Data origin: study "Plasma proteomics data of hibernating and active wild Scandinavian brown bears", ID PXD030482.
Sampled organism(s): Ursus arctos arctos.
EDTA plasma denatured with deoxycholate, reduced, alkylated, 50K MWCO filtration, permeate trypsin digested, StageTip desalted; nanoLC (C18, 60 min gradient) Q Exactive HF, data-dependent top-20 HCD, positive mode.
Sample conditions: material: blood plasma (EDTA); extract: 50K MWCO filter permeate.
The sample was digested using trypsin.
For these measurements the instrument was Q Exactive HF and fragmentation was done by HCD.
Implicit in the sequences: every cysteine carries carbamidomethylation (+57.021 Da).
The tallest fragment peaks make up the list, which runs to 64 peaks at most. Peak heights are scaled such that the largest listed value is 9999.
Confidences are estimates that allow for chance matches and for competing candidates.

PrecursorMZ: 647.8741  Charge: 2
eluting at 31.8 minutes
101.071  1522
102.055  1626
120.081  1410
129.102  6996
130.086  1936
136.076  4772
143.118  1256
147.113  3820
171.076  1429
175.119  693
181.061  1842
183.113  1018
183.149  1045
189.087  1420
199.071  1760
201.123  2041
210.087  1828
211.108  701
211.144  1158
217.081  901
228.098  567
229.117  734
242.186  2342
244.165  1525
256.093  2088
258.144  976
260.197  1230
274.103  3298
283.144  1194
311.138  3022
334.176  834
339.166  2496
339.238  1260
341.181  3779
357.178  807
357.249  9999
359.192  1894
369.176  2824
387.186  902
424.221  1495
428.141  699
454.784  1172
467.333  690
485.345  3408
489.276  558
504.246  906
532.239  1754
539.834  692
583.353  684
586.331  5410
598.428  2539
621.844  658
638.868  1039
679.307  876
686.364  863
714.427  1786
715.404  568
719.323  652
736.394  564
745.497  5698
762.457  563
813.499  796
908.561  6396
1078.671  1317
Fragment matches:
m/z 102.055: a1
m/z 120.081: immonium F
m/z 129.102: y1-H2O
m/z 130.086: y1-NH3
m/z 136.076: immonium Y
m/z 147.113: y1
m/z 183.149: PL-CO internal
m/z 189.087: a2
m/z 199.071: b2-H2O
m/z 211.144: PL internal
m/z 217.081: b2
m/z 242.186: y2-H2O
m/z 256.093: b3-H2O
m/z 258.144: SGL internal
m/z 260.197: y2
m/z 274.103: b3
m/z 283.144: YF-CO internal
m/z 311.138: YF internal
m/z 334.176: GLY internal
m/z 339.238: y3-H2O
m/z 357.249: y3
m/z 359.192: a4
m/z 369.176: b4-H2O
m/z 387.186: b4
m/z 424.221: LYF internal
m/z 454.784: y7 2+
m/z 467.333: y4-H2O
m/z 485.345: y4
m/z 532.239: b5-H2O
m/z 539.834: y9 2+
m/z 583.353: y10 2+
m/z 598.428: y5
m/z 638.868: precursor-H2O 2+
m/z 679.307: b6-H2O
m/z 745.497: y6
m/z 908.561: y7
m/z 1078.671: y9
Proposed peptide: ESGLYFLKPLK (high, 99%)
Modified residues: none
Monoisotopic mass: 1293.7333 Da
Mass error: +0.3 ppm
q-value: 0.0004